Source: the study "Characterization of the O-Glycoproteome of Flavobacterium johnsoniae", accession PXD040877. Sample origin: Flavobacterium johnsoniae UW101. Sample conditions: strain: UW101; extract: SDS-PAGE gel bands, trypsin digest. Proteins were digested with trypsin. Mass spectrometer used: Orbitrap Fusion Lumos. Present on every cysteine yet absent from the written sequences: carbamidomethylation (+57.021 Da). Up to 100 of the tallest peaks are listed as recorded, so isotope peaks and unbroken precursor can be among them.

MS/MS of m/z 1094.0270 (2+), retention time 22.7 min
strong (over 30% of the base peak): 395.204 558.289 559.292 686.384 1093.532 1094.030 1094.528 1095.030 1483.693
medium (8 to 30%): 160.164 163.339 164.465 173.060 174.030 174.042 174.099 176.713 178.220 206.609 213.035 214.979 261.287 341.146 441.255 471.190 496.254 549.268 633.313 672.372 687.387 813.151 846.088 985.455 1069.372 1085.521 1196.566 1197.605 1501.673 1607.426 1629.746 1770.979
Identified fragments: 558.289 y5, 686.384 y6 +K, 1483.693 y12, 395.204 b4, 496.254 b5 +T, 633.313 b6 +H, 1196.566 b11, 1501.673 b13 +W(kyn)D, 1629.746 b14 +K, 985.455 b17++ +PQD, 1085.521 precursor-NH3++, 1094.030 precursor++, 341.146 PQD internal, 559.292 y5 13C, 687.387 y6 13C, 1094.528 precursor++ 13C, 1095.030 precursor++ 13C2
Rank 1: AVSHTHASEYLW(kyn)DKPQDAK
Conf.: toss-up, 40%
Alternative assignments: something else - toss-up, 60%